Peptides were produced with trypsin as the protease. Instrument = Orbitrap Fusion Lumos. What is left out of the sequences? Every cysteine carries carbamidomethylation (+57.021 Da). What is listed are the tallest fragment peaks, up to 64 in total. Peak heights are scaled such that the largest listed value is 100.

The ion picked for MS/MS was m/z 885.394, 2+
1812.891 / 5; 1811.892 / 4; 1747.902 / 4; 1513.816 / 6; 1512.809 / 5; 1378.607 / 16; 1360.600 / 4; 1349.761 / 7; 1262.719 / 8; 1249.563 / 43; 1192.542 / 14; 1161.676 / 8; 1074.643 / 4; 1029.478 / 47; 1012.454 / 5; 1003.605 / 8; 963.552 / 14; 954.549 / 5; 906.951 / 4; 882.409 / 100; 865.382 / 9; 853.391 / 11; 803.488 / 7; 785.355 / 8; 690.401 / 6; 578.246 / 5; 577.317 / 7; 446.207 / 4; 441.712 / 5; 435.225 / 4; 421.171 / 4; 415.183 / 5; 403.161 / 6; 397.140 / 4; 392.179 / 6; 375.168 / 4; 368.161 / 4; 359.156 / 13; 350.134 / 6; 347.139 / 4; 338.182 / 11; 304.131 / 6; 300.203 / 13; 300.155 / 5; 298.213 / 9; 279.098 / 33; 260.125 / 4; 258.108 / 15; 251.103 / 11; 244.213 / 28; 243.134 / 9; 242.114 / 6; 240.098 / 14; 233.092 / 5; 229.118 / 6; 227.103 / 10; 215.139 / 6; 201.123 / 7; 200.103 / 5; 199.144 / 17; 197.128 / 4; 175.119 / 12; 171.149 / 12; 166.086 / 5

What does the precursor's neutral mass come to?
Using (m/z − 1.00728) × 2, the mass is 1768.773 Da.

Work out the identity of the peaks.
175.119 -> y1, 201.123 -> DL-CO internal, 215.139 -> LE-CO internal, 229.118 -> DL internal, 243.134 -> LE internal, 251.103 -> a2, 279.098 -> b2, 300.155 -> LEG internal, 338.182 -> y2, 350.134 -> EGY internal, 368.161 -> GYF internal, 392.179 -> b3, 415.183 -> DLEG internal, 441.712 -> y7++, 578.246 -> b5, 785.355 -> y6, 865.382 -> y7-NH3, 882.409 -> y7, 1012.454 -> y8-NH3, 1029.478 -> y8, 1192.542 -> y9, 1249.563 -> y10, 1360.600 -> y11-H2O, 1378.607 -> y11

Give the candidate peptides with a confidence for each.
YDLEGYFPGFNEYR
ID confidence: almost certain, 99%
Further peaks fit a co-eluting peptide: EQYSTSASILLSEITK/2 at m/z 885.46, with 258.108 -> b2, 421.171 -> b3, 577.317 -> y5, 690.401 -> y6, 803.488 -> y7, 1003.605 -> y9, 1074.643 -> y10, 1161.676 -> y11, 1262.719 -> y12, 1349.761 -> y13, 1512.809 -> y14